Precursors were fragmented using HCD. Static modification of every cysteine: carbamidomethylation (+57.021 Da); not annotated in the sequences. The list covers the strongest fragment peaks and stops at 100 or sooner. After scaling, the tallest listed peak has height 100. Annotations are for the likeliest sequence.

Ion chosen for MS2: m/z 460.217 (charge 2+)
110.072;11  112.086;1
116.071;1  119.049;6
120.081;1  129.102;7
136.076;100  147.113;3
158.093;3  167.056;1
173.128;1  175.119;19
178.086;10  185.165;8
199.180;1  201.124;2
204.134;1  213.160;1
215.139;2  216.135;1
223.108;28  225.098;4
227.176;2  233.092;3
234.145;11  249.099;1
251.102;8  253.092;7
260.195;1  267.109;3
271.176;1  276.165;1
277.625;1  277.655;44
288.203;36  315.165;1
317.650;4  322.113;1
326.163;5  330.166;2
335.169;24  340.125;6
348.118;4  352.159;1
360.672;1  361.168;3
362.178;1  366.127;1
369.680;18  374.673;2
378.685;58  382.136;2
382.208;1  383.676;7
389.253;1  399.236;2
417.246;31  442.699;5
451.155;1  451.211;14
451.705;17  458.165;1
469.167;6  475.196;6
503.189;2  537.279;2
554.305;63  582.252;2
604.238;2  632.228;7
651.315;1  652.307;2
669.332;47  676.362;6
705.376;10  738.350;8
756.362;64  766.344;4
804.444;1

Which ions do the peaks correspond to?
110.07,imm H
112.09,imm R-NH3
136.08,imm Y
158.09,y1-NH3
175.12,y1
223.11,a2
225.10,int(DH-CO)
233.09,b2-H2O
249.10,int(HE-H2O)
251.10,b2
253.09,int(DH)
267.11,int(HE)
271.18,y2-NH3
277.66,y4^2
288.20,y2
322.11,int(SDH-H2O)
326.16,y5-H2O^2
335.17,y5^2
340.13,int(SDH)
348.12,b3-H2O
366.13,b3
369.68,y6-H2O^2
378.69,y6^2
382.14,int(DHE)
399.24,y3-H2O
417.25,y3
451.21,parent-H2O^2
451.71,parent-NH3^2
469.17,int(SDHE)
475.20,a4
503.19,b4
537.28,y4-NH3
554.31,y4
604.24,a5
632.23,b5
651.32,y5-H2O
652.31,y5-NH3
669.33,y5
738.35,y6-H2O
756.36,y6

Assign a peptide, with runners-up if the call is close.
YSDHELR
Probability correct: 0.99

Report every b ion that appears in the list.
b2, b3, b4 and b5.

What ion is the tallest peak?
m/z: 136.076 | Ion: imm Y | Description: the immonium ion of tyrosine

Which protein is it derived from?
Large ribosomal subunit protein mL46 (MRPL46, Q9H2W6), residues 84 to 90.

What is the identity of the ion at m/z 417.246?
Peak m/z 417.246 -> y3: the last 3 residues (ELR), charge 1+.